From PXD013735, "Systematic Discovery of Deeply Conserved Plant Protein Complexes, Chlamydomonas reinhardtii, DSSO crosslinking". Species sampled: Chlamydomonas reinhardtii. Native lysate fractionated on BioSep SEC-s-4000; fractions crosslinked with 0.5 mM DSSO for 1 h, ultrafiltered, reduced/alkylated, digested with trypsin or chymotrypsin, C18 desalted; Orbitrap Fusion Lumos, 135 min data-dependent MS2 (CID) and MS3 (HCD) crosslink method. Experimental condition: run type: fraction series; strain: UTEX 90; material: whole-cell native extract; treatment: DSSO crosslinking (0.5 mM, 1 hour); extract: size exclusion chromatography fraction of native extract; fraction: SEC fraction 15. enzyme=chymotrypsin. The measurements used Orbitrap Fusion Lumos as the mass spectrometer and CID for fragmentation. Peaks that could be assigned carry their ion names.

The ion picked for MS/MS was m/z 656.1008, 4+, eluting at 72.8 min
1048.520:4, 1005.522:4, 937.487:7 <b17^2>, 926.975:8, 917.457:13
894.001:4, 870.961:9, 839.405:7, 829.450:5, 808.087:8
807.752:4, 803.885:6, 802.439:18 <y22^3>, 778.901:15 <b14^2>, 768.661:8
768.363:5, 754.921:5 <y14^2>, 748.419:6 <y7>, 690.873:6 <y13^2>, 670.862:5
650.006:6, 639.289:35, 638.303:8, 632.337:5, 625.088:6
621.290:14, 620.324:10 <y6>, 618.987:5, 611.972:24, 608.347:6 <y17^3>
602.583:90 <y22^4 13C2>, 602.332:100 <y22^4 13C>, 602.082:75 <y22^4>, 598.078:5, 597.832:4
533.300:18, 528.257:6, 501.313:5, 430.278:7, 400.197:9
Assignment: TDPAERESVKKSIDAFVKSVTGEK
Assignment confidence: 0.90
Theoretical neutral mass: 2620.3708 Da | Mass error: +1.3 ppm | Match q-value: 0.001